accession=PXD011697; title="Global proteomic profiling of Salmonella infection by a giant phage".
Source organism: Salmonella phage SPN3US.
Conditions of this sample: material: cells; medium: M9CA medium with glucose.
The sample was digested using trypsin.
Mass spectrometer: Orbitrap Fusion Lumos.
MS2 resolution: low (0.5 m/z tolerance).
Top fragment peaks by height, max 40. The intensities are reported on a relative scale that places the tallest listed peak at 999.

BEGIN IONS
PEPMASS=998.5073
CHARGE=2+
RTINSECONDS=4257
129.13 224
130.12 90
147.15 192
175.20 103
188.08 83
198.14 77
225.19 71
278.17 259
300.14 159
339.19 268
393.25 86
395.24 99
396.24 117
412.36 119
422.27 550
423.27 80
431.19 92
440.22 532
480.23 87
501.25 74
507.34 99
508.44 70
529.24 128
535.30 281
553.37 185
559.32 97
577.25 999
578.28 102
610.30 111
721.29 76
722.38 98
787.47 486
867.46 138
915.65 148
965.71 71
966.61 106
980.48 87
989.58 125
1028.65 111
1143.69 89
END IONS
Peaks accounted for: 147.15 y1 | 278.17 y2 | 393.25 y3 | 480.23 y4 | 577.25 y5 | 787.47 y7 | 915.65 y8 | 1028.65 y9 | 1143.69 y10 | 722.38 y13²⁺ | 225.19 b2 | 339.19 b3 | 440.22 b4 | 553.37 b5 | 610.30 b6 | 129.13 y1-H2O | 559.32 y5-H2O | 422.27 b4-H2O | 535.30 b5-H2O | 721.29 b7-NH3 | 989.58 precursor-H2O²⁺ | 578.28 y5 M+1
Leading candidate: [-17.0265]-QLNTLGQDDIKPIPSDMK
P(correct): 99%
Modifications: cyclisation to pyroglutamate on the N-terminus
Formula: C86H142N22O30S
Calculated monoisotopic mass: 1994.9983 Da
Mass error: +0.9 ppm
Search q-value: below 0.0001
From protein: Uncharacterized protein (SPN3US_0254, G5DEZ7)
Measured neutral mass: 1995.000 Da
Order taken from the database: Q1-L2, Q7-D8, P12-I13